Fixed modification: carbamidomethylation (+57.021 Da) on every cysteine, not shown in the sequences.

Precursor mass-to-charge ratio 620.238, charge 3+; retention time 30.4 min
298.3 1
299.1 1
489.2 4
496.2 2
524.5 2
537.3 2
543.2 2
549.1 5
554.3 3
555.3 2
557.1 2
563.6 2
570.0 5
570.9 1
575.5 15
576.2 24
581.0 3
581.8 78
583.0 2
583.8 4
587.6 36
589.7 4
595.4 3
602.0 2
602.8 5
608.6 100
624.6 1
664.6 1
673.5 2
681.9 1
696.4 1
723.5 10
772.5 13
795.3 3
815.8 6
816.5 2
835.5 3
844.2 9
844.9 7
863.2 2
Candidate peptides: {"GNGSGGS[Phospho]RENS[Phospho]TVDFSK": "70%", "GNGS[Phospho]GGSRENS[Phospho]TVDFSK": "5%", "GNGSGGS[Phospho]RENST[Phospho]VDFSK": "5%"}
Observed mass: 1857.692 Da
Marked peaks for the first candidate: [(489.2, "y8²⁺"), (496.2, "y4"), (581.8, "b11²⁺"), (583.8, "b12-H3PO4²⁺"), (587.6, "p-H3PO4³⁺"), (723.5, "y13-H3PO4²⁺"), (772.5, "y13²⁺"), (795.3, "y15-H3PO4²⁺"), (815.8, "y14²⁺"), (844.2, "y15²⁺"), (863.2, "y7")]

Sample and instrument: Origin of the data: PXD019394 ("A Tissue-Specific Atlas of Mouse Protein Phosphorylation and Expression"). The sample was obtained from Mus musculus. Experimental condition: run type: fraction series; material: testis; extract: phosphopeptides, SCX-IMAC enrichment; fraction: 5. Digestion of the proteins employed trypsin. The fragmentation method was CID, and the measurements were made on LTQ Orbitrap. The fragment scans are low resolution (about ±0.5 m/z).